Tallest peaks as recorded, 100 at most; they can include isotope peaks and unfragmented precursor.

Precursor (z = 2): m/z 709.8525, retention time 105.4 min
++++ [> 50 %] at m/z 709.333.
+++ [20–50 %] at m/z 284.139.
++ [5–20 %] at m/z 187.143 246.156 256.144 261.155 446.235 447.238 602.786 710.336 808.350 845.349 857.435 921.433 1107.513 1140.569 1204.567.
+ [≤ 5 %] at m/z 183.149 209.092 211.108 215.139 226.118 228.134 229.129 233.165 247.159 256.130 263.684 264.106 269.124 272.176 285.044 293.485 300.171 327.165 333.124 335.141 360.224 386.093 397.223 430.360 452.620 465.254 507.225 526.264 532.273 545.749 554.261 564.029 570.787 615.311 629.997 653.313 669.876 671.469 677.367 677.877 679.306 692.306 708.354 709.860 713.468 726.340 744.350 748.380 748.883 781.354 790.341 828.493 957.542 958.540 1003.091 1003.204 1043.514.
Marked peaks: 261.155 is y2 +NK; 360.224 is y3 +V; 532.273 is y5 +GD; 679.306 is y6 +M[Oxidation]; 808.350 is y7 +E; 921.433 is y8 +I; 1107.513 is y9 +W; 554.261 is y9^2; 1204.567 is y10 +P; 602.786 is y10^2; 653.313 is y11^2 +T; 215.139 is b2 +IT; 615.311 is y6-64; 744.350 is y7-64; 790.341 is y7-18; 857.435 is y8-64; 1043.514 is y9-64; 545.749 is y9-17^2; 1140.569 is y10-64; 570.787 is y10-64^2; 187.143 is a2; 397.223 is int(PWI); 526.264 is int(PWIE)
Candidate peptides: {"ITPWIEM[Oxidation]GDVNK": 0.99}
Chemical formula: C63H99N15O20S
Calculated mass: 1417.6912 Da
Cleavages seen: 9 of 11
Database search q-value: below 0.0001
Source protein: Uncharacterized protein (CT1812, Q8KBH5)
Taxon: Chlorobaculum tepidum
Order taken from the database: G8-D9, N11-K12

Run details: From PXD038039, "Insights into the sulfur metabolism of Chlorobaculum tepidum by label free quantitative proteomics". The sample was obtained from Chlorobaculum tepidum TLS. The sample: material: whole cell lysate; time: 40 hours post incubation. The protein sample was treated with trypsin for digestion. Peptide fragmentation: HCD.